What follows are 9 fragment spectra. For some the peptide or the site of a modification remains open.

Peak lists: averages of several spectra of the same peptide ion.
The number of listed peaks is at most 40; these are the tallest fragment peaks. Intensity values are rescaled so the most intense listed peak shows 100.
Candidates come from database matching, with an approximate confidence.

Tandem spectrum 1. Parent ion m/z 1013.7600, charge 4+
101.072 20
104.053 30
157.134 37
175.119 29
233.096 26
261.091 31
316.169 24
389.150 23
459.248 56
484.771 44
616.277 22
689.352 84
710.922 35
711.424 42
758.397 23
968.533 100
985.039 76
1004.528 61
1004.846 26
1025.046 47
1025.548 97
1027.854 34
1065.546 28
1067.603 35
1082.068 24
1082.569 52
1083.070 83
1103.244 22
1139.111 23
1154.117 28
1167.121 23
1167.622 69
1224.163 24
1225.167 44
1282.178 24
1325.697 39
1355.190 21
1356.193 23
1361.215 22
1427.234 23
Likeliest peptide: MEQNLELLATAETWDNGKPIRETSAADVPLAIDHFR, 0.90
Modifications: none; Formula: C177H279N49O58S
Assignments: 175.119 y(1), 459.248 y(3), 758.397 y(6), 968.533 y(8), 484.771 y(8)++, 1067.603 y(9), 1004.528 y(18)++, 1154.117 y(21)++, 1355.190 y(24)++, 1027.854 y(28)+++, 1065.546 y(29)+++, 1103.244 y(30)+++, 261.091 b(2), 389.150 b(3), 616.277 b(5), 233.096 a(2), 101.072 Imm-Q, 104.053 Imm-M

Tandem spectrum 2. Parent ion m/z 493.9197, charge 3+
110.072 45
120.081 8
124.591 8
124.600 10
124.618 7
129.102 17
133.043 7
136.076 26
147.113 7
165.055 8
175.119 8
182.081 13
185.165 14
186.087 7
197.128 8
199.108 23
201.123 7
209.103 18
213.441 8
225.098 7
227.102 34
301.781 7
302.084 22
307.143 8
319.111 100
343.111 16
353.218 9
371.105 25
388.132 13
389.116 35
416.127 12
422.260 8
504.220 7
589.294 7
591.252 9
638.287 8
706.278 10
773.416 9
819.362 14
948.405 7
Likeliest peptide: LVATC(cam)MEQFRPK, 0.60; or LFRDMQMLPNSK, 0.10
Assignments (first sequence): 147.113 y(1), 129.102 y(1)-H2O, 185.165 a(2), 120.081 Imm-F, 133.043 Imm-C(cam)

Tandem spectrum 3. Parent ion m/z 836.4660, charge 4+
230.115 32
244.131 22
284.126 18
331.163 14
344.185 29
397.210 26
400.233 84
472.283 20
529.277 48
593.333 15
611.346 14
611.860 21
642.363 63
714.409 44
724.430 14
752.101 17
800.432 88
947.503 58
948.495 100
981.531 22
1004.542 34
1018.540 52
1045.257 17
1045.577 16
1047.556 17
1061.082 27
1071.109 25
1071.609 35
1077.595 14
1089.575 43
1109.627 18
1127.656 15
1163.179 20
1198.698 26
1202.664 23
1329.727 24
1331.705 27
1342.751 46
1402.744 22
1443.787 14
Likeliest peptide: LPGELTIAADKIILAVGQHAELAAFSALEPQR, 0.99
Modifications: none; Formula: C151H248N40O45
Assignments: 400.233 y(3), 529.277 y(4), 642.363 y(5), 800.432 y(7), 947.503 y(8), 1018.540 y(9), 1089.575 y(10), 1202.664 y(11), 1331.705 y(12), 1402.744 y(13), 1004.542 y(19)++, 1061.082 y(20)++, 397.210 b(4), 611.346 b(6), 724.430 b(7), 981.531 b(10), 1109.627 b(11), 611.860 b(12)++, 1071.109 b(21)++, 714.409 b(21)+++, 1127.656 b(22)++, 752.101 b(22)+++, 1163.179 b(23)++, 1198.698 b(24)++, 593.333 b(6)-H2O, 1342.751 b(27)-NH3++, 244.131 int(DK), 284.126 int(PGE), 344.185 int(ELT), 1071.609 b(21)++ isotope

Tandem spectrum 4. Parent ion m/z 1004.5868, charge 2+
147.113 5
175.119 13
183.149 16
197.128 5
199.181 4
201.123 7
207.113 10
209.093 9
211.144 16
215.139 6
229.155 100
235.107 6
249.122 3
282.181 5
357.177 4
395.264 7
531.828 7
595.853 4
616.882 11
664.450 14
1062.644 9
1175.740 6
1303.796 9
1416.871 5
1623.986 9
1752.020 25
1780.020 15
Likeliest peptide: LPLALRPGMLIGALSFEPL, 0.99
Modifications: none; Formula: C95H158N22O23S
Assignments: 229.155 y(2), 211.144 b(2), 395.264 b(4), 664.450 b(6), 1062.644 b(10), 531.828 b(10)++, 1175.740 b(11), 616.882 b(12)++, 1303.796 b(13), 1416.871 b(14), 1780.020 b(17), 183.149 a(2), 1752.020 a(17), 201.123 int(LS), 207.113 int(SF-CO), 235.107 int(SF), 282.181 int(PLA)

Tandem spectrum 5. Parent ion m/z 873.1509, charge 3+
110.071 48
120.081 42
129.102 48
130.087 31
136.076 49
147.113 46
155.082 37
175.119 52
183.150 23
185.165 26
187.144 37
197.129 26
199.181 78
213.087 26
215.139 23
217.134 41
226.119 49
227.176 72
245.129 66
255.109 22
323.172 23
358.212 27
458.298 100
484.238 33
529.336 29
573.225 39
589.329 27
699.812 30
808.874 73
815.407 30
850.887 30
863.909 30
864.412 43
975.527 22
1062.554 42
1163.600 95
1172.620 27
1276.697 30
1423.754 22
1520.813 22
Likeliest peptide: LLLEHC(cam)KPDVIINTGSAGGLAPTLK, 0.60
Assignments: 147.113 y(1), 458.298 y(4), 529.336 y(5), 227.176 b(2), 129.102 y(1)-H2O, 130.087 y(1)-NH3, 815.407 b(14)-NH3++, 199.181 a(2), 110.071 Imm-H

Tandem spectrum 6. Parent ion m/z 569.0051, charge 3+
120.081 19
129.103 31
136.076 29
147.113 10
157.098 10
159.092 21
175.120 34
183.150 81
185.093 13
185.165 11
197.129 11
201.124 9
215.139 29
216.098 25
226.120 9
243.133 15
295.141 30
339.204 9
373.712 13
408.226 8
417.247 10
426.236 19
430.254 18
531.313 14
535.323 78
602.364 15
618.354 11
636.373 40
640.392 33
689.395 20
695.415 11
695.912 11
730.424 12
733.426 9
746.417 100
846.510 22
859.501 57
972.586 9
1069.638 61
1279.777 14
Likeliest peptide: LPSQPLPIIGSGKIER, 0.99
Modifications: none; Formula: C77H133N21O22
Assignments: 175.120 y(1), 417.247 y(3), 602.364 y(5), 689.395 y(6), 746.417 y(7), 373.712 y(7)++, 859.501 y(8), 430.254 y(8)++, 972.586 y(9), 1069.638 y(10), 535.323 y(10)++, 1279.777 y(12), 640.392 y(12)++, 531.313 y(15)+++, 426.236 b(4), 636.373 b(6), 733.426 b(7), 846.510 b(8), 695.415 y(13)-H2O++, 695.912 y(13)-NH3++, 408.226 b(4)-H2O, 183.150 a(2), 157.098 int(PS-CO), 185.093 int(PS), 215.139 int(IE-CO), 216.098 int(SQ), 226.120 int(QP), 243.133 int(IE), 339.204 int(QPL)

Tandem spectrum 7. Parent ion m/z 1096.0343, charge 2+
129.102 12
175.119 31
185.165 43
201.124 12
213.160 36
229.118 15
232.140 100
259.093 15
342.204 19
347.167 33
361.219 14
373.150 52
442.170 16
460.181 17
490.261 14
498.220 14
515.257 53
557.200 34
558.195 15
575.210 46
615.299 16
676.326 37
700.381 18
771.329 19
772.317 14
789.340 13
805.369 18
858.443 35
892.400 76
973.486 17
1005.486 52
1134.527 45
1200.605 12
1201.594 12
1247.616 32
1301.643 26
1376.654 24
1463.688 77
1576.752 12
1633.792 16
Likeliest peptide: LVEESGISELEISEGEESVR, 0.99
Modifications: none; Formula: C91H151N23O39
Assignments: 175.119 y(1), 361.219 y(3), 490.261 y(4), 676.326 y(6), 805.369 y(7), 892.400 y(8), 1005.486 y(9), 1134.527 y(10), 1247.616 y(11), 1376.654 y(12), 1463.688 y(13), 1633.792 y(15), 213.160 b(2), 342.204 b(3), 615.299 b(6), 185.165 a(2), 201.124 int(IS), 229.118 int(VE), 259.093 int(EE)

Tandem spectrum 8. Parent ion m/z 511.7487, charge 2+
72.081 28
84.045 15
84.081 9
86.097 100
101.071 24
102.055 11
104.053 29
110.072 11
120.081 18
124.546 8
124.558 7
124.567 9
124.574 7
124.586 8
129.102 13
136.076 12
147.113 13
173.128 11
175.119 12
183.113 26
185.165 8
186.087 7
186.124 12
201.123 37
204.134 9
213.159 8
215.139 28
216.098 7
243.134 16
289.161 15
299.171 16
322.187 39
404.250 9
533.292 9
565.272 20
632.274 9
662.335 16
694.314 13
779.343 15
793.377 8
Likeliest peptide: LSQEGADFR, 0.99
Modifications: none; Formula: C43H67N13O16
Assignments: 175.119 y(1), 322.187 y(2), 565.272 y(5), 694.314 y(6), 201.123 b(2), 183.113 b(2)-H2O, 173.128 a(2), 216.098 int(SQ), 84.045 Imm-E-H2O, 86.097 Imm-L/I, 101.071 Imm-Q, 102.055 Imm-E, 120.081 Imm-F

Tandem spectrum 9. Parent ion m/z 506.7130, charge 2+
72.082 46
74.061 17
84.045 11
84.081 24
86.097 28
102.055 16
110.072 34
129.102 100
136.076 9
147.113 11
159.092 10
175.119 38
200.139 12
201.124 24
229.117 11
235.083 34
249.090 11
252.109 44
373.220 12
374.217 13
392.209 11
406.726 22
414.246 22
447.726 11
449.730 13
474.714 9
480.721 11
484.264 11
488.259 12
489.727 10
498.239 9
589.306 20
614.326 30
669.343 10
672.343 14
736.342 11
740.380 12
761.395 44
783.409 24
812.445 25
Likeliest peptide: M(ox)EM(ox)TNAQR, 0.90
Modifications: oxidation on M1 and oxidation on M3; Formula: C37H65N13O16S2
Assignments: 175.119 y(1), 374.217 y(3), 488.259 y(4), 589.306 y(5), 736.342 y(6), 672.343 y(6)-CH4SO, 249.090 a(2), 474.714 prec-CH4SO++, 74.061 Imm-T, 84.045 Imm-E-H2O, 102.055 Imm-E

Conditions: Sampled organism(s): Escherichia coli. Spectra were acquired by HCD fragmentation.